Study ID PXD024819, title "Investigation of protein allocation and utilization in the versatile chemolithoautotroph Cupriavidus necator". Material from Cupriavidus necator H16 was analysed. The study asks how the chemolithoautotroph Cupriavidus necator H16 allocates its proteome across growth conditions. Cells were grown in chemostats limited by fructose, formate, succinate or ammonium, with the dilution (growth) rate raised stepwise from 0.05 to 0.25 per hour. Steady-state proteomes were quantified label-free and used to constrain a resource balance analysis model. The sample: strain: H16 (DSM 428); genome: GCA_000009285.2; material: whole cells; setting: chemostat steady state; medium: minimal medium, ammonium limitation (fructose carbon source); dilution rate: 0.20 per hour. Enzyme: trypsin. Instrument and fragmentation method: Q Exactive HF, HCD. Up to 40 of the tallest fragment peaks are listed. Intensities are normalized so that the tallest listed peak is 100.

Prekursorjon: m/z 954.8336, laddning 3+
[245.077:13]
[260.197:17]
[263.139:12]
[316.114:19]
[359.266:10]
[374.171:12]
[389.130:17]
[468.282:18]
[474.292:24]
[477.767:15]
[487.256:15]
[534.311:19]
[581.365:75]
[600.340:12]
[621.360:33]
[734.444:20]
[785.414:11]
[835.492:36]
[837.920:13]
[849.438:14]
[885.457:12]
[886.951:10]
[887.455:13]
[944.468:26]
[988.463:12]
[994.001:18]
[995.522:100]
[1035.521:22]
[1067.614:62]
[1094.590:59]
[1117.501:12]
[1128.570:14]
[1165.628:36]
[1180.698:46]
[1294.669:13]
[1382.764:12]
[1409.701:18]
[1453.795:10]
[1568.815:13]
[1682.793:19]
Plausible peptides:
  [+26.0157]-AKLELPFELISDADEAVC[+57.0215]TLFDVIK	45%
Peak labels:
DE internal: 245.08
y2: 260.20
ADE internal: 316.11
y3: 359.27
PFE internal: 374.17
SDAD internal: 389.13
b4: 468.28
y4: 474.29
b8(2+): 477.77
ELPF internal: 487.26
b9(2+): 534.31
b5: 581.37
PFELI internal: 600.34
y5: 621.36
y6: 734.44
y7: 835.49
b15(2+): 849.44
y8: 995.52
b9: 1067.61
y9: 1094.59
y10: 1165.63
b10: 1180.70
y11: 1294.67
b12: 1382.76
y12: 1409.70
b13: 1453.80
b14: 1568.82
y15: 1682.79